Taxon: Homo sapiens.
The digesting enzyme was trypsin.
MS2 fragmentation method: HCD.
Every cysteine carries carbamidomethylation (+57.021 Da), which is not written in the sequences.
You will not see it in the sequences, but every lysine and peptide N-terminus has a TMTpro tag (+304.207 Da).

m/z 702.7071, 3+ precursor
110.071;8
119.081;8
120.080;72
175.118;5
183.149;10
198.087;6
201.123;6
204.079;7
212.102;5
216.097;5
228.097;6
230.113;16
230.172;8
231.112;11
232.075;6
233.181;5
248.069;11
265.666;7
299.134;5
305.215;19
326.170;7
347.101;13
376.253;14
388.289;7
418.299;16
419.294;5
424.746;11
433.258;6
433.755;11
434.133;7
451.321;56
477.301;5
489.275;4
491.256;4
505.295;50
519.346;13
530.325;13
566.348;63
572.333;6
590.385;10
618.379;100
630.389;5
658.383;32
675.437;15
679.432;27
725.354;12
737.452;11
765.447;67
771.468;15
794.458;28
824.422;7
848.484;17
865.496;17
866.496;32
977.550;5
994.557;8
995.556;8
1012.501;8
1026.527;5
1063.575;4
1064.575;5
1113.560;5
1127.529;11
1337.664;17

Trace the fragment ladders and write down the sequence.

The precursor sits at m/z 702.7071 with charge 3+, so the neutral mass is 2105.099 Da.

Start at 19.018 (water plus a proton) and follow the y series from the C-terminus:
y1 451.321: +432.303 = K(+304.21)
y2 566.348: +115.027 = D
y3 679.432: +113.084 = L/I
y4 794.458: +115.026 = D
y5 865.496: +71.038 = A
Interval from the last y ion to the full peptide (MH+): 1240.61 = unidentified residues

Start at 1.007 (a proton) and follow the b series from the N-terminus:
b1 376.253: +375.246 = A with the terminal +304.21
b2 505.295: +129.042 = E
b3 618.379: +113.084 = L/I
b4 765.447: +147.068 = F
b5 866.496: +101.049 = T
b6 994.557: +128.061 = Q

Given the precursor mass, the b ion at 994.557 and the y ion at 865.496 break bonds that are 247.06 apart: a gap that may be C(+57.02) + S (this step gives no order)

That gives AELFTQ[247.06]ADLDK; these steps do not settle the rest. L stands for leucine or isoleucine, which have the same mass.

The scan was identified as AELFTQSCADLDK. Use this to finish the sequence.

SC[+57.0215] accounts for the 247.06 gap (calc. 247.063).
Its calculated mass is 2105.096 Da, and the precursor gives 2105.099.

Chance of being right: 0.99
Assignments:
451.321,y1 +K
566.348,y2 +D
679.432,y3 +L
794.458,y4 +D
865.496,y5 +A
376.253,b1 +A
505.295,b2 +E
618.379,b3 +L
765.447,b4 +F
866.496,b5 +T
994.557,b6 +Q
848.484,b5-18
1063.575,b7-18
477.301,a2
590.385,a3
737.452,a4
198.087,int(QS-18)
204.079,int(CA-28)
212.102,int(TQ-18)
216.097,int(QS)
230.113,int(TQ)
232.075,int(CA)
248.069,int(SC)
347.101,int(CAD)
434.133,int(SCAD)
120.080,F immonium
305.215,tag ion
995.556,b6 isotope
1064.575,b7-18 isotope